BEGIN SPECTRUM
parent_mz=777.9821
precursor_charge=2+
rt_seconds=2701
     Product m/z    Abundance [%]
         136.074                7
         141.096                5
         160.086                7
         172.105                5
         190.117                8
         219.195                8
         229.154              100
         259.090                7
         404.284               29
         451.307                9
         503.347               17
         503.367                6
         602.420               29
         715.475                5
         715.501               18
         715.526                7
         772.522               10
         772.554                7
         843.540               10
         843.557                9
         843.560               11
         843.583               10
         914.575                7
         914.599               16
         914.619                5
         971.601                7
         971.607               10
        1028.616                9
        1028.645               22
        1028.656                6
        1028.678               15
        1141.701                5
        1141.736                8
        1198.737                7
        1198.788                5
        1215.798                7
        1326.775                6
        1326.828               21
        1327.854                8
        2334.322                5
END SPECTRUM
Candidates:
1) (+304.21)-VVVLGAAGGIGQPL	0.99
Modifications: an iTRAQ 8-plex tag on the N-terminus
Formula: C64[13C]7H123N18[15N]O19
Calculated mass: 1553.9448 Da
Error: +3.1 ppm
Intensity explained: 60%
Measured neutral mass: 1553.950 Da
Residues whose order the peaks leave open: P13-L14
Ion assignments:
229.154,y2
404.284,b1
503.347,b2
602.420,b3
715.501,b4
772.522,b5
843.560,b6
914.599,b7
971.607,b8
1028.645,b9
1141.736,b10
1198.737,b11
1326.828,b12

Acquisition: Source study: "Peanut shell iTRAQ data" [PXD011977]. Sampled organism(s): Arachis hypogaea. Sample details: run type: fraction series; material: shell; extract: high-pH reversed-phase peptide fraction; itraq channels: mixed treatment conditions. Proteins were subjected to digestion with trypsin. Mass spectrometer used: TripleTOF 5600.